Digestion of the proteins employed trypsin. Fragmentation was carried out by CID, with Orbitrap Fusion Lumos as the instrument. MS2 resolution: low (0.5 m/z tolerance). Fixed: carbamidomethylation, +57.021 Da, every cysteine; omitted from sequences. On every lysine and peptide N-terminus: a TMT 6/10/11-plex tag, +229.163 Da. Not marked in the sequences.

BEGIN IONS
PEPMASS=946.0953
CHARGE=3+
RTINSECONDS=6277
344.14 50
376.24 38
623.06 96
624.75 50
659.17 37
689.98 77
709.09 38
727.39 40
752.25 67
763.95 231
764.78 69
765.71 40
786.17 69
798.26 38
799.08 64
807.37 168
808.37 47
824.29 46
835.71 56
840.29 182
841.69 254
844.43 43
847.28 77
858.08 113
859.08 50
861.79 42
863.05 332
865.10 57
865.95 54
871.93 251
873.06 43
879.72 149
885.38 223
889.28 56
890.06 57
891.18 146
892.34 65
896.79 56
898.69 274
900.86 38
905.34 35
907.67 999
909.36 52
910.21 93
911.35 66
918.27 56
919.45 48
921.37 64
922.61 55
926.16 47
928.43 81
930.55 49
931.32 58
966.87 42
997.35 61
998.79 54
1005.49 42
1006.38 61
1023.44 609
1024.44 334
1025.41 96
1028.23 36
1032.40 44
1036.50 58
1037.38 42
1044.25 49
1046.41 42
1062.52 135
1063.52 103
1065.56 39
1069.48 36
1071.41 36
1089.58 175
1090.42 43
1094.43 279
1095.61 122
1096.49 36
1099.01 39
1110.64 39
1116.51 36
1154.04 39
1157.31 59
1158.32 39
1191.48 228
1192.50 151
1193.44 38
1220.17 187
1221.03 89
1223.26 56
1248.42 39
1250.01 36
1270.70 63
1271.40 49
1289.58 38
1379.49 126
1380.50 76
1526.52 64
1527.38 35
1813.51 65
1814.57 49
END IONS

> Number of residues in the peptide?
A total of 23 residues.

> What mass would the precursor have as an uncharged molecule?
First m/z − 1.00728, then × 3: 2835.264 Da.

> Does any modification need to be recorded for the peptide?
Yep: oxidation on M11.

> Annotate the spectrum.
b(1) at 344.14, y(5) at 659.17, b(11)++ at 763.95, b(12)++ at 807.37, b(13)-H2O++ at 863.05, b(13)++ at 871.93, b(14)++ at 907.67, y(8)-NH3 at 909.36, a(6) at 921.37, b(6)-H2O at 931.32, y(9)-H2O at 1005.49, y(9)-NH3 at 1006.38, y(9) at 1023.44, y(9) isotope at 1024.44, b(7) at 1062.52, b(7) isotope at 1063.52, b(18)++ at 1089.58, y(10) at 1094.43, y(10) isotope at 1095.61, b(8) at 1191.48, b(8) isotope at 1192.50, b(20)++ at 1220.17, b(9) at 1248.42, b(10) at 1379.49, b(10) isotope at 1380.50, b(11) at 1526.52, b(11) isotope at 1527.38

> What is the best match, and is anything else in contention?
  NPTDEYLEGMM(ox)SEAPGPINFTMF (prob. 0.85)
  NPTDEYLEGM(ox)MSEAPGPINFTMF (prob. 0.15)

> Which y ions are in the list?
y5, y9 and y10.

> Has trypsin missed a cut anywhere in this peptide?
It has none.

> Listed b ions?
b1, b7, b8, b9, b10, b11, b12, b13, b14, b18 and b20.